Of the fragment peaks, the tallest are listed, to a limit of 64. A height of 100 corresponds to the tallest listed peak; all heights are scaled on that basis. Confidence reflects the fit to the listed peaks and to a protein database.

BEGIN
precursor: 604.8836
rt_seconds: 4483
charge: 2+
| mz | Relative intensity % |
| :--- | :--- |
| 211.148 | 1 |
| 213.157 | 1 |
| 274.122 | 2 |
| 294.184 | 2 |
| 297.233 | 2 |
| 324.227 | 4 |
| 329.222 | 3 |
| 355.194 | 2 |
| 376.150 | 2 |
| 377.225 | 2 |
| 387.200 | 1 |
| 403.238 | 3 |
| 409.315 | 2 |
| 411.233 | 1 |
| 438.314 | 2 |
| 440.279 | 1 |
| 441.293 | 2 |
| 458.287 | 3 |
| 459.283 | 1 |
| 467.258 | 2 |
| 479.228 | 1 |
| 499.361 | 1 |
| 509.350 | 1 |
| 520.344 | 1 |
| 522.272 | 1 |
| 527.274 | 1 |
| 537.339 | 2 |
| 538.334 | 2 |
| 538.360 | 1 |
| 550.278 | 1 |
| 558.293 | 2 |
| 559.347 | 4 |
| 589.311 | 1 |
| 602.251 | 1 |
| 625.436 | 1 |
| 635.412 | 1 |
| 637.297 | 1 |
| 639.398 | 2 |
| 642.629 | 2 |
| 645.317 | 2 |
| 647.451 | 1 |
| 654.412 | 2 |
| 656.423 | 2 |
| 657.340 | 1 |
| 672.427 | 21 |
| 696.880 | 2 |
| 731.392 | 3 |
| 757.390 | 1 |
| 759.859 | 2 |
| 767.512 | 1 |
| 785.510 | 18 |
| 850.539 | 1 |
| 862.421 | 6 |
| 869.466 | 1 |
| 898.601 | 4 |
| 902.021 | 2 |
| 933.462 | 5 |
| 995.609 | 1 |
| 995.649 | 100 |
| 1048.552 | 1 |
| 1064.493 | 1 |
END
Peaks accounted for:
| m/z | ion |
|---|---|
| 324.227 | internal-PLI |
| 440.279 | y4-H2O |
| 441.293 | y8-NH3++ |
| 537.339 | b5 |
| 538.360 | internal-PLILT |
| 559.347 | y5 |
| 635.412 | internal-PLILTP |
| 654.412 | y6-H2O |
| 672.427 | y6 |
| 767.512 | y7-H2O |
| 785.510 | y7 |
| 898.601 | y8 |
| 995.649 | y9 |
Sequence: NVPLILTPLTK
Confidence: confident, 99%
Modified residues: none | Theoretical neutral mass: 1207.7540 Da | Mass error: -1.1 ppm | Explained intensity: 66% | Cleavages seen: 5 of 10 | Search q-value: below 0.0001 | Protein: Starch-binding associating with outer membrane (SAMN05444388_101373, A0A1M5GES7) | Species: Flavobacterium johnsoniae | Neutral mass: 1207.753 Da | Order taken from the database: N1-V2, T7-K11
Another precursor seems to contribute: YLAMAAWLDR (2+), giving b4 479.228, y4 589.311, y7 862.421, y8 933.462

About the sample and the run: Biological source: Flavobacterium johnsoniae. The protease used was trypsin. Acquisition instrument: timsTOF Pro.